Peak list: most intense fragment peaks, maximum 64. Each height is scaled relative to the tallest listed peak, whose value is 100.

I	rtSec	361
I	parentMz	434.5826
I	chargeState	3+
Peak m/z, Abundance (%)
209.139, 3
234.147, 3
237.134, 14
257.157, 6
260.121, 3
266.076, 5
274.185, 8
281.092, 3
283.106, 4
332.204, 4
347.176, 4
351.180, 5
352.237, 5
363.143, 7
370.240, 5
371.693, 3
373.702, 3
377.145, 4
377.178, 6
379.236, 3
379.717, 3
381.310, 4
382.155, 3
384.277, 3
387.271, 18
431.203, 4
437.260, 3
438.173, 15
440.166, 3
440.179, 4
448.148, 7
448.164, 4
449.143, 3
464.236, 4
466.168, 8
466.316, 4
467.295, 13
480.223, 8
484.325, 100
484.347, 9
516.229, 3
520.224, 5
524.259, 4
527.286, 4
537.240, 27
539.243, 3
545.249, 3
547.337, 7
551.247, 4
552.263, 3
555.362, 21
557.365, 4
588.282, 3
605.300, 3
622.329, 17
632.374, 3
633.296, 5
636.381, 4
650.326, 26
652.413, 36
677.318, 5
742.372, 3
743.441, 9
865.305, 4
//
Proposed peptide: TTDINSVSPIVR
Confidence: 60%
Runners-up: something unlisted [40%]
Measured neutral mass: 1300.726 Da
Annotation: y2-NH3 257.157, y2 274.185, y3-NH3 370.240, y7(2+) 379.236, y3 387.271, y4-H2O 466.316, y4-NH3 467.295, y4 484.325, b5 545.249, y6-H2O 652.413

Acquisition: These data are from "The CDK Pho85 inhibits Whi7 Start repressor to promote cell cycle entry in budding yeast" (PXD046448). organism=Saccharomyces cerevisiae. The sample: genotype: wild type. Protease used: trypsin.